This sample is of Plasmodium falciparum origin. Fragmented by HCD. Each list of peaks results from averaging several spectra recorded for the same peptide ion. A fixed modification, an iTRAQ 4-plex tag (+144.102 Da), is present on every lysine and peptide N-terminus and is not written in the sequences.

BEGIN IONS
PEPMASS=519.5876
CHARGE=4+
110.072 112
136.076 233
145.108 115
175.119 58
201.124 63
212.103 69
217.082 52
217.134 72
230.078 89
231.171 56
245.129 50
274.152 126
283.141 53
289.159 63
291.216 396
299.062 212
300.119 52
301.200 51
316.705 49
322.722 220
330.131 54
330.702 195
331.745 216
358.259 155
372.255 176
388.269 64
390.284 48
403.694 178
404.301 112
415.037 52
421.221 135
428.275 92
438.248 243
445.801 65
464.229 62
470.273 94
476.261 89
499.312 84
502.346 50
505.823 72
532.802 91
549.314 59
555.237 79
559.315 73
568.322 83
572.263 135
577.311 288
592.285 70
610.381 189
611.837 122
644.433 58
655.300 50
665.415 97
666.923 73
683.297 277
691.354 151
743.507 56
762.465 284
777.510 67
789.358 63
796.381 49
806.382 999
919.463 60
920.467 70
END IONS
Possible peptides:
- KLNVISEIIDVKK	99%
Modifications: only the fixed ones
Theoretical neutral mass: 2074.3213 Da
Explained intensity: 21%
Matched peaks: tag ion at 145.108, y1 at 291.216, b3²⁺ at 322.722, y3²⁺ at 331.745, b4²⁺ at 372.255, y5²⁺ at 445.801, y6²⁺ at 502.346, y8²⁺ at 610.381, b3 at 644.433, y9²⁺ at 666.923, b4 at 743.507, y4 at 777.510